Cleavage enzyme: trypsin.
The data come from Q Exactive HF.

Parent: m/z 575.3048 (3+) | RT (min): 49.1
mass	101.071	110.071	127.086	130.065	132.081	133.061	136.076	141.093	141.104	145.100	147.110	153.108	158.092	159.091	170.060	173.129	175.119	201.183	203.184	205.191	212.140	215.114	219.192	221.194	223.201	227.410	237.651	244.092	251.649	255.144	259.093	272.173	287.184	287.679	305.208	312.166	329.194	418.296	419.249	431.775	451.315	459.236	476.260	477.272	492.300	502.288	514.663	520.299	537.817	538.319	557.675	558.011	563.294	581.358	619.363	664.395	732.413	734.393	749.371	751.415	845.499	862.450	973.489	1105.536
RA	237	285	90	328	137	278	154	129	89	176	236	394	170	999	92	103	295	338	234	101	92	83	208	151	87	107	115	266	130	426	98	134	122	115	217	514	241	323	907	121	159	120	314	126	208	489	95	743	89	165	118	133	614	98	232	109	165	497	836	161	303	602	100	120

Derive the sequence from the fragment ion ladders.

A precursor at m/z 575.3048 with charge 3+ means a neutral mass of 1722.893 Da.

y ladder, read from the C-terminal end, beginning with water plus a proton (19.018):
y1 175.119: +156.101 = R
y2 272.173: +97.054 = P
y3 329.194: +57.021 = G
y4 476.260: +147.066 = F
y5 563.294: +87.034 = S
y6 749.371: +186.077 = W
y(n) 1105.536: +356.165 = a gap, left open
MH+ - last y ion: 618.36 = a gap, left open

The b-ion series, read from the N-terminus, with a start of 1.007 (one proton):
b1 419.249: +418.242 = N with the terminal +304.21
b2 520.299: +101.050 = T
b3 619.363: +99.064 = V
b4 734.393: +115.030 = D
b5 862.450: +128.057 = Q

b 862.450 plus y 749.371 differs from the neutral mass plus two protons by 113.09 = L/I

Record: peptide (+304.21)-NTVDQIWSFGPR, matched; mass 1722.900 Da, calculated. Caveat: nothing in these steps tells L from I.

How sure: 99%
Identified fragments:
mz,ion
175.12,y1 +R
272.17,y2 +P
329.19,y3 +G
476.26,y4 +F
563.29,y5 +S
749.37,y6 +W
1105.54,y9 +DQI
419.25,b1 +(+304.21)-N
520.30,b2 +T
619.36,b3 +V
734.39,b4 +D
862.45,b5 +Q
158.09,y1-NH3
255.14,y2-NH3
312.17,y3-NH3
459.24,y4-NH3
973.49,y8-NH3
502.29,b2-H2O
492.30,a2
244.09,int(DQ)
101.07,immonium Q
159.09,immonium W